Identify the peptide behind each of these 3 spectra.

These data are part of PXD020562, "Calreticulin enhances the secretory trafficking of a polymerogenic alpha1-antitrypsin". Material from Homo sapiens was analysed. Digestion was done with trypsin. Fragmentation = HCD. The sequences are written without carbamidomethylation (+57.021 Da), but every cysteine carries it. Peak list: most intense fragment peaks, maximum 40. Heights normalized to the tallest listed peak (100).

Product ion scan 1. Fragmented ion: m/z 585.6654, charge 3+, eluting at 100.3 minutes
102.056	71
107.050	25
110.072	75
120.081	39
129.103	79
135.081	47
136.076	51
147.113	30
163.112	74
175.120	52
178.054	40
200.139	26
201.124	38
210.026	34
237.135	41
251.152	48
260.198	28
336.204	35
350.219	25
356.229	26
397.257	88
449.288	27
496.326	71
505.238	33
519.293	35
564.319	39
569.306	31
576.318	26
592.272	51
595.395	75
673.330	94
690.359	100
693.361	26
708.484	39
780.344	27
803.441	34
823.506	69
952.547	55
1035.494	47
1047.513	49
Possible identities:
1. KNIYGNIEDLVVHIK, secure, 99%
Monoisotopic mass: 1753.9727 Da | Bond coverage: 12 of 14 | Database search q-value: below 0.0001 | Source protein: Alkyldihydroxyacetonephosphate synthase, peroxisomal (AGPS, O00116) | Species: Homo sapiens | Order taken from the database: K1-I3
Identified fragments: [(690.359, "b(6)"), (673.330, "b(6)-NH3"), (397.257, "y(3)"), (129.103, "y(1)-H2O"), (110.072, "imm H"), (595.395, "y(5)"), (102.056, "imm E"), (496.326, "y(4)"), (823.506, "y(7)"), (952.547, "y(8)"), (136.076, "imm Y"), (1047.513, "b(9)"), (251.152, "int(HI)"), (237.135, "int(VH)"), (708.484, "y(6)"), (336.204, "int(VVH)"), (519.293, "b(4)"), (803.441, "b(7)"), (147.113, "y(1)"), (260.198, "y(2)"), (449.288, "int(LVVH)"), (356.229, "b(3)"), (576.318, "b(5)"), (350.219, "int(VHI)")]

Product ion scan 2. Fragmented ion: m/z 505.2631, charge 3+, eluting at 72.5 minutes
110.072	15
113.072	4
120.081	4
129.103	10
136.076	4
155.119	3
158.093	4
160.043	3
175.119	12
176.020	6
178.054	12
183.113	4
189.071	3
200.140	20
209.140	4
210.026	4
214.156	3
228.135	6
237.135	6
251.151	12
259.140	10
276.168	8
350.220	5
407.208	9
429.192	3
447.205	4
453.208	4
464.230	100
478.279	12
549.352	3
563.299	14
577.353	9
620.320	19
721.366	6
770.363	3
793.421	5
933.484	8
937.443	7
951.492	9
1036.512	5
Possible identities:
1. NLLHVTDTGVGMTR, secure, 99%
Monoisotopic mass: 1512.7719 Da | Bond coverage: 10 of 13 | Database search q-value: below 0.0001 | Source protein: Endoplasmin (HSP90B1, P14625) | Species: Homo sapiens | Order taken from the database: N1-L2, L3-H4, T6-D7
Identified fragments: [(464.230, "y(4)"), (200.140, "a(2)"), (620.320, "y(6)"), (110.072, "imm H"), (563.299, "y(5)"), (175.119, "y(1)"), (251.151, "int(LH)"), (478.279, "b(4)"), (259.140, "y(2)-NH3"), (577.353, "b(5)"), (951.492, "b(9)"), (407.208, "y(3)"), (276.168, "y(2)"), (933.484, "b(9)-H2O"), (937.443, "y(9)"), (237.135, "int(HV)"), (721.366, "y(7)"), (228.135, "b(2)"), (1036.512, "y(10)"), (350.220, "int(LHV)"), (793.421, "b(7)"), (453.208, "int(HVTD)"), (447.205, "y(4)-NH3"), (209.140, "int(HV-CO)"), (158.093, "y(1)-NH3"), (189.071, "int(GM)"), (549.352, "a(5)")]

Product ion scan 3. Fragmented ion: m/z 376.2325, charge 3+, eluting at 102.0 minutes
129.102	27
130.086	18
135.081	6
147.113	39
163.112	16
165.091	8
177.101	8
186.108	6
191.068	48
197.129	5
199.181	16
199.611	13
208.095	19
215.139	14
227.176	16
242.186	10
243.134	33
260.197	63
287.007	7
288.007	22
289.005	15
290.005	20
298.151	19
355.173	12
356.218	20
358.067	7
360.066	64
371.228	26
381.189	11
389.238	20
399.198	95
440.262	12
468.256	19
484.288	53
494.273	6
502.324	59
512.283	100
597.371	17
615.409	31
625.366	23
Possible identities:
1. NVQGIIEILK, probable, 90%
2. NVQGIIIELK, outside chance, 10%
The order of two neighbouring residues is in doubt.
Monoisotopic mass: 1125.6758 Da | Bond coverage: 5 of 9 | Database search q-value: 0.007 | Source protein: Leucine-rich PPR motif-containing protein, mitochondrial (LRPPRC, P42704) | Species: Homo sapiens | Order taken from the database: N1-G4, E7-I8
Identified fragments under the best match: [(512.283, "b(5)"), (399.198, "b(4)"), (260.197, "y(2)"), (502.324, "y(4)"), (484.288, "a(5)"), (147.113, "y(1)"), (243.134, "int(IE)"), (615.409, "y(5)"), (129.102, "y(1)-H2O"), (625.366, "b(6)"), (356.218, "int(IIE)"), (130.086, "y(1)-NH3"), (597.371, "a(6)"), (199.181, "int(II-CO)"), (227.176, "int(II)"), (215.139, "int(IE-CO)"), (381.189, "b(4)-H2O"), (242.186, "y(2)-H2O"), (494.273, "b(5)-H2O")]